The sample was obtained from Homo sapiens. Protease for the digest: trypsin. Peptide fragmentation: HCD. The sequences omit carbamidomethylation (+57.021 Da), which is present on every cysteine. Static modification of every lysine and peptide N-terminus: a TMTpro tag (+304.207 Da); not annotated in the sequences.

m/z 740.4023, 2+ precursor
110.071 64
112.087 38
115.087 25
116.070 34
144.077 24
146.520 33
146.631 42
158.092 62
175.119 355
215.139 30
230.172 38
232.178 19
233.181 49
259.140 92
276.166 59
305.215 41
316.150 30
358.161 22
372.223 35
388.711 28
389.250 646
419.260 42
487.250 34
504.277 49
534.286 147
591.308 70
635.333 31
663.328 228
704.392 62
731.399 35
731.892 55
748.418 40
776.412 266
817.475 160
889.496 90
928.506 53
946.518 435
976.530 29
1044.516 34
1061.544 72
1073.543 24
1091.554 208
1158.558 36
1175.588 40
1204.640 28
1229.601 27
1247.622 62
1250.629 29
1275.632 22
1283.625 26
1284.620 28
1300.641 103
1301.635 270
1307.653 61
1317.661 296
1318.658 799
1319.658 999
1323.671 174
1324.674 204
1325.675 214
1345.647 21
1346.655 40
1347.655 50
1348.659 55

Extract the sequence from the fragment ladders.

Since the precursor at m/z 740.4023 has charge 2+, its neutral mass is 1478.790 Da.

y ladder, read from the C-terminal end, beginning with water plus a proton (19.018):
y1 175.119: +156.101 = R
y2 276.166: +101.047 = T
y3 389.250: +113.084 = L/I
y4 504.277: +115.027 = D
y5 591.308: +87.031 = S
y6 704.392: +113.084 = L/I
y7 817.475: +113.083 = L/I
y8 946.518: +129.043 = E
y9 1061.544: +115.026 = D
Spacing between the final y ion and MH+: 418.25 = N with the terminal +304.21

b ladder from the N-terminus, baseline proton = 1.007:
b1 419.260: +418.253 = N with the terminal +304.21
b2 534.286: +115.026 = D
b3 663.328: +129.042 = E
b4 776.412: +113.084 = L/I
b5 889.496: +113.084 = L/I
b6 976.530: +87.034 = S
b7 1091.554: +115.024 = D
b8 1204.640: +113.086 = L/I
Delta (MH+ - H2O - last b): 257.15 = a gap (could be R + T, in either order)

The match is NDELLSDLTR (calculated mass 1478.790 Da). The ladders do not distinguish L from I.

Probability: 0.99
Matched peaks:
  175.119 y1
  276.166 y2
  389.250 y3
  504.277 y4
  591.308 y5
  704.392 y6
  817.475 y7
  946.518 y8
  1061.544 y9
  419.260 b1
  534.286 b2
  663.328 b3
  776.412 b4
  889.496 b5
  976.530 b6
  1091.554 b7
  1204.640 b8
  158.092 y1-NH3
  259.140 y2-NH3
  372.223 y3-NH3
  487.250 y4-NH3
  928.506 y8-H2O
  1044.516 y9-NH3
  1073.543 b7-H2O
  635.333 a3
  748.418 a4
  731.399 prec-H2O^2
  731.892 prec-NH3^2
  215.139 int(LT)
  316.150 int(LSD)
  358.161 int(DEL)
  112.087 immonium R-NH3
  305.215 intact tag